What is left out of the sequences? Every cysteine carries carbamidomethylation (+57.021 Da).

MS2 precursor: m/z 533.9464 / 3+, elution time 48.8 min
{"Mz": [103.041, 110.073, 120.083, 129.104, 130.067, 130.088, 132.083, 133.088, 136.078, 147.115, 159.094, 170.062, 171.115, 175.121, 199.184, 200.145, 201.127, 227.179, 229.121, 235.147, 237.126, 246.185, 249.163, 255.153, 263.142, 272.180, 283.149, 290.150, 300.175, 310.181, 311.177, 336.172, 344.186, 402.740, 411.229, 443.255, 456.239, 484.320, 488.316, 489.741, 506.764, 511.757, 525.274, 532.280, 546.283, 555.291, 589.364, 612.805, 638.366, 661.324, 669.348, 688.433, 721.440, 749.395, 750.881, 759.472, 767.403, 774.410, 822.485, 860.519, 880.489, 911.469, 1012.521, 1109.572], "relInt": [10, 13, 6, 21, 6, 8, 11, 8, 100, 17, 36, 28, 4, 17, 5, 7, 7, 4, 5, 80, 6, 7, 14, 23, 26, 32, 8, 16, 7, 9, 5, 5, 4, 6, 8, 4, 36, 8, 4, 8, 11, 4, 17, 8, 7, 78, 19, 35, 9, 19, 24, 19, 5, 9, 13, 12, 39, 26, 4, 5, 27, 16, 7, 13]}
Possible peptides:
1. VYIDPTHLELEDR - 99%
Formula: C71H110N18O24; Monoisotopic mass: 1598.7940 Da; Backbone bonds with an ion: 11 of 12; From protein: Small ribosomal subunit protein uS5 (rpsE, A0A2R7ZUI9); Protein positions: 2-14; Species: Carnobacterium divergens; Precursor neutral mass: 1598.817 Da; Order taken from the database: L10-E11
Fragment annotation: 175.121 (y1), 290.150 (y2), 532.280 (y4), 661.324 (y5), 774.410 (y6), 911.469 (y7), 456.239 (y7++), 1012.521 (y8), 506.764 (y8++), 1109.572 (y9), 555.291 (y9++), 612.805 (y10++), 669.348 (y11++), 750.881 (y12++), 263.142 (b2), 546.283 (y9-H2O++), 235.147 (a2), 201.127 (int. ID-CO), 229.121 (int. ID), 336.172 (int. PTH), 110.073 (imm. H), 136.078 (imm. Y)
Apparently also in the isolation window: KLLEPGTTAVTELVK (3+, m/z 533.66): 147.115 (y1), 246.185 (y2), 484.320 (b4), 488.316 (y4), 589.364 (y5), 688.433 (y6), 759.472 (y7), 860.519 (y8)

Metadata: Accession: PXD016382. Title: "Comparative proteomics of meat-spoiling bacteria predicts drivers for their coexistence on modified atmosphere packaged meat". Experimental condition: material: bacterial cells; medium: meat simulation medium; time: exponential growth phase. The protein sample was treated with trypsin for digestion. Acquisition details: instrument Q Exactive HF-X, fragmentation HCD.